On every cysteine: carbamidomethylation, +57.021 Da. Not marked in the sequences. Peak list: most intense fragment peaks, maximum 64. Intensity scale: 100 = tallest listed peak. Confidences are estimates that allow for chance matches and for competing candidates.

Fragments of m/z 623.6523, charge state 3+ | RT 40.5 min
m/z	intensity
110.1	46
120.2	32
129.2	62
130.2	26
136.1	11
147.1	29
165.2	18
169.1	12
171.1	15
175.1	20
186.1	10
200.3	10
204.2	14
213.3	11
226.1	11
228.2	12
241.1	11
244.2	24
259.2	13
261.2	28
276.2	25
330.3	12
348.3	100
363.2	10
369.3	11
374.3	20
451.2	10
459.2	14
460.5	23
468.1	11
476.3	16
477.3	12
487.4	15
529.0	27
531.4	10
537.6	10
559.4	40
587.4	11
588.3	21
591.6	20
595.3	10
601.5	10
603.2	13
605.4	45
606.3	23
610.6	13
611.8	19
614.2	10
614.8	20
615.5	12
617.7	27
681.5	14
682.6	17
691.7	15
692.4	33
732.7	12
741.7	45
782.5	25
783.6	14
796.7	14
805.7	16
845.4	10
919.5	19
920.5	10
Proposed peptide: [Carbamyl]-TDKVYYHHTGHIGGIK
Posterior probability: 65%
Close rivals: -
Measured neutral mass: 1867.935 Da
Fragment ions:
- y1 +K, 147.1
- y4 +GGI, 374.3
- y7 +GHI, 681.5
- y8 +T, 782.5
- y9 +H, 919.5
- y9²⁺, 460.5
- y10²⁺ +H, 529.0
- y11²⁺ +Y, 610.6
- y13²⁺ +VY, 741.7
- y1-H2O, 129.2
- b4²⁺ or y5²⁺, 244.2
- y5 or b4, 487.4
- y14³⁺ or b14³⁺, 537.6
- b11²⁺ or y12²⁺, 691.7
- y14²⁺ or b14²⁺, 805.7
- imm H, 110.1
- imm Y, 136.1
- y8 iso1, 783.6
- y9 iso1, 920.5

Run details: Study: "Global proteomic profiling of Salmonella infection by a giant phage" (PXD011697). Sample: Salmonella phage SPN3US. The sample: material: cells; medium: M9CA medium with glucose. The digesting enzyme was trypsin. Measurements were performed with Orbitrap Fusion Lumos as the instrument. Fragments were measured at unit resolution, so match them within 0.5 m/z.